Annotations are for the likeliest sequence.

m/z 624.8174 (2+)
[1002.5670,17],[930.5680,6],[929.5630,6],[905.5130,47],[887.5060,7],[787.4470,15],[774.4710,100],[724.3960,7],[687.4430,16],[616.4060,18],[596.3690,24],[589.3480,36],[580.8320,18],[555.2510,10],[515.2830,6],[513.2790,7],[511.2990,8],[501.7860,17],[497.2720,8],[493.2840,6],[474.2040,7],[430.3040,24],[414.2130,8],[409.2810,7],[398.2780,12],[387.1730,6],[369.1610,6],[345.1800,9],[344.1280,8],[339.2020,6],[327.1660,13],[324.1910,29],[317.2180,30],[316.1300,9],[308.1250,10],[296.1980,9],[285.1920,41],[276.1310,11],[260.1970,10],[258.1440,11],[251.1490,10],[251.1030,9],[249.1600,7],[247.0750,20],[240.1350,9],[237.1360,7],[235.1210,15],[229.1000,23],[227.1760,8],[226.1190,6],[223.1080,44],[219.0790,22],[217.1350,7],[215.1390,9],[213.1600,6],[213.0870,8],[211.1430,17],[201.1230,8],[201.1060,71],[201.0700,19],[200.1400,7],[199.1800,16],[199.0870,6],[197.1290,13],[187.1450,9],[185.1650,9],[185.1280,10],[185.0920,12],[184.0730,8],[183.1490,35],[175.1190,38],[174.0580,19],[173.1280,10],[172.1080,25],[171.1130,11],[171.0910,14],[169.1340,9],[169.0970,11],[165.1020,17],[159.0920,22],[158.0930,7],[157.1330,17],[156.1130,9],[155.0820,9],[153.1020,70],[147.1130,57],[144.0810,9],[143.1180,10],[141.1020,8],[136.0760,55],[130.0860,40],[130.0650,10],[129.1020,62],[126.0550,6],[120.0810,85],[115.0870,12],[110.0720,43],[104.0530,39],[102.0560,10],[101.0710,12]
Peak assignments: [(147.1130, "y1"), (260.1970, "y2"), (317.2180, "y3"), (430.3040, "y4"), (616.4060, "y6"), (687.4430, "y7"), (774.4710, "y8"), (905.5130, "y9"), (1002.5670, "y10"), (501.7860, "y10^2+"), (247.0750, "b2"), (344.1280, "b3"), (129.1020, "y1-H2O"), (130.0860, "y1-NH3"), (887.5060, "y9-H2O"), (219.0790, "a2"), (316.1300, "a3"), (240.1350, "int. ASV-H2O"), (258.1440, "int. ASV"), (345.1800, "int. SASV"), (387.1730, "int. PMSA"), (474.2040, "int. PMSAS"), (104.0530, "Imm-M")]
Interpretation: MDPMSASVIGIK
Probability: 0.99
Not ruled out: none found
Error: -4.1 ppm; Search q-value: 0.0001; Source protein: ATP-dependent 6-phosphofructokinase (emp-3, Q7SI23); Position in protein: 765-776; Organism: Neurospora crassa; Order not fixed by the main ion series: M1-D2, S7-V8

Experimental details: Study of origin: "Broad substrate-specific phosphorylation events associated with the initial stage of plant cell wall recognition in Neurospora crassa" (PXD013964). Sample origin: Neurospora crassa. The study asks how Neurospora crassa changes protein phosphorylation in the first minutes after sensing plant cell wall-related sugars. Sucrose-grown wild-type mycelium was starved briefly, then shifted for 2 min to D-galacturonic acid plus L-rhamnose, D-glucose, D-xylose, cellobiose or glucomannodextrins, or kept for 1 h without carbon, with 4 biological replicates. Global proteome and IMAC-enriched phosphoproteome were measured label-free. The sample: strain: FGSC 2489; genotype: wild type; medium: Vogel's salts, pre-grown on 2% sucrose; treatment: glucomannodextrins; dose: 2 mM; time: 2 minute. Digestion of the proteins employed trypsin. The instrument in this experiment was Q Exactive.